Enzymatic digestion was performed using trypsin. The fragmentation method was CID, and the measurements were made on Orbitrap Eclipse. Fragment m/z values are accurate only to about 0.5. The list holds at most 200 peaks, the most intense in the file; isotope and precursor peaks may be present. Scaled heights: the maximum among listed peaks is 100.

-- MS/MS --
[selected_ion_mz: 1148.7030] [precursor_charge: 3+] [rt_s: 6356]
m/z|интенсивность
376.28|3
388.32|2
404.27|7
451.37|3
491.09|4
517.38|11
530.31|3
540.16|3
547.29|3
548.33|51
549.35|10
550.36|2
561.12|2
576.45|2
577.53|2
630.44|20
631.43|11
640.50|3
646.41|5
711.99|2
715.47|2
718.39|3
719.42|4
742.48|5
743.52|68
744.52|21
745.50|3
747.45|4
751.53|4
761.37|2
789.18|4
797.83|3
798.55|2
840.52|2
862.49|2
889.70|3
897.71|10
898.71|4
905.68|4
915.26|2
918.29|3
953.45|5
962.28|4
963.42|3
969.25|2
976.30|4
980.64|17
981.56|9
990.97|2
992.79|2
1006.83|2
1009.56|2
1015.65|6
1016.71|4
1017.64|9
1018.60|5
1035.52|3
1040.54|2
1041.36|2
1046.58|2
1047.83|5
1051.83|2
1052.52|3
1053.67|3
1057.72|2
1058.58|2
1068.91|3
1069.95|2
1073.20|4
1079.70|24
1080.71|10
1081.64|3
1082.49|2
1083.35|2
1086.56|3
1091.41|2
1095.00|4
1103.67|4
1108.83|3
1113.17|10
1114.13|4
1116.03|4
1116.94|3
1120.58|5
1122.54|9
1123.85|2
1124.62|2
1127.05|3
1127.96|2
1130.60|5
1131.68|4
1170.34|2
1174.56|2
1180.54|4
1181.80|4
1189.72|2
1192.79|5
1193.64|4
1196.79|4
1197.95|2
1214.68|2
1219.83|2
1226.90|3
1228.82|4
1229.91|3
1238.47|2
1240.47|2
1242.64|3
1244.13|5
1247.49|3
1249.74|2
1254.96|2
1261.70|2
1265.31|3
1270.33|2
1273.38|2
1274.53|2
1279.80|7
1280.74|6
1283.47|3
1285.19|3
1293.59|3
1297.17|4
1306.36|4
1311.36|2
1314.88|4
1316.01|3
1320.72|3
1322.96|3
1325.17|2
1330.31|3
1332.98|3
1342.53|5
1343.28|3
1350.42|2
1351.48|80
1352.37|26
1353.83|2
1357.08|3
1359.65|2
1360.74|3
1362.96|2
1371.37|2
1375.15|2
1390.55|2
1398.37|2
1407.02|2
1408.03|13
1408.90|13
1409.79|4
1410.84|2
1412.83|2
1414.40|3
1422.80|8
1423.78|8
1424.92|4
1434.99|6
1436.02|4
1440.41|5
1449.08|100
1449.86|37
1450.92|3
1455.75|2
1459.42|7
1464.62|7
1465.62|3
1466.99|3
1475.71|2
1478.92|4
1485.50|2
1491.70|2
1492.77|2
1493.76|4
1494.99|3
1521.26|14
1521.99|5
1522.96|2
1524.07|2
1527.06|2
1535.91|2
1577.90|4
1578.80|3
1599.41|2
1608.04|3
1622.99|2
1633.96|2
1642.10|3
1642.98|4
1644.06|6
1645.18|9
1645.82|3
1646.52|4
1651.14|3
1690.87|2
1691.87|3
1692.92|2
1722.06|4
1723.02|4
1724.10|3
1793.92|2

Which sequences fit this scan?
[+304.2071]-VLLLPPDVSALATQAEIESIVK[+304.2071]PK[+304.2071] 99%

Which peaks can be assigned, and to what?
451.37,y1+
548.33,y2+
980.64,y3+
1079.70,y4+
1192.79,y5+
1279.80,y6+
1408.90,y7+
1521.99,y8+
1722.06,y10+
1351.48,y20++
1408.03,y21++
1521.26,y23++
404.27,b1+
517.38,b2+
630.44,b3+
743.52,b4+
840.52,b5+
1422.80,b11+
897.71,b15++
1449.08,b22++
376.28,a1+
549.35,y2+ M+1
631.43,b3+ M+1
744.52,b4+ M+1
981.56,y3+ M+1
1080.71,y4+ M+1
1193.64,y5+ M+1
1280.74,y6+ M+1
1409.79,y7+ M+1
1423.78,b11+ M+1
1522.96,y8+ M+1